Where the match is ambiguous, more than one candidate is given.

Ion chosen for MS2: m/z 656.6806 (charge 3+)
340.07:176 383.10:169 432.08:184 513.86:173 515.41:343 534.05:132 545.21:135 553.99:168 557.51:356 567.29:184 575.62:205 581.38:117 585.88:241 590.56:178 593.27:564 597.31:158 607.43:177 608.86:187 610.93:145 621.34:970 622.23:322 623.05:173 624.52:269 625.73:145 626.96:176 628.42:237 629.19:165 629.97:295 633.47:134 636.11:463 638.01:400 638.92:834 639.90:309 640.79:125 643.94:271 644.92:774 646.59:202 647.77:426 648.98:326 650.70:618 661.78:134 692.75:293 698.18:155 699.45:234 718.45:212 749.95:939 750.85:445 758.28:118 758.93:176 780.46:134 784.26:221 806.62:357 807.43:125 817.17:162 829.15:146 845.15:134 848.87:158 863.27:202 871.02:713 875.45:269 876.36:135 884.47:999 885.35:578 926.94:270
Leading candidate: QVEINSIASGFGHLGPVSR - confident
Modifications: none
Formula: C86H138N26O27
Calculated monoisotopic mass: 1967.0225 Da
Matched intensity: 24%
Backbone bonds with an ion: 7 of 18
Protein match: Glutathione synthetase (PMACD_LOCUS7691, A0A821SEX1)
Neutral mass: 1967.020 Da
Residues the ladder does not order: Q1-V2, N5-A8, G10-H13, G15-R19
Interpreted peaks: y_5+ at 515.41; y_6+ +L at 628.42; y_10++ at 513.86; y_11++ +S at 557.51; y_15++ at 749.95; y_16++ +I at 806.62; y_17++ +E at 871.02; b_5-NH3+ at 567.29; y_12++ or b_12-H2O++ at 593.27; precursor-H2O+++ at 650.70

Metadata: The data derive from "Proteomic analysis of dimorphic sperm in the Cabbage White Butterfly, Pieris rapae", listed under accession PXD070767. Sample: Pieris rapae rapae. The sample: health: wild-caught adult male. Cleaved with trypsin. Peptides were fragmented with CID and the spectra were recorded on Orbitrap Fusion Lumos. Fragment masses are of low resolution, good to about 0.5 m/z.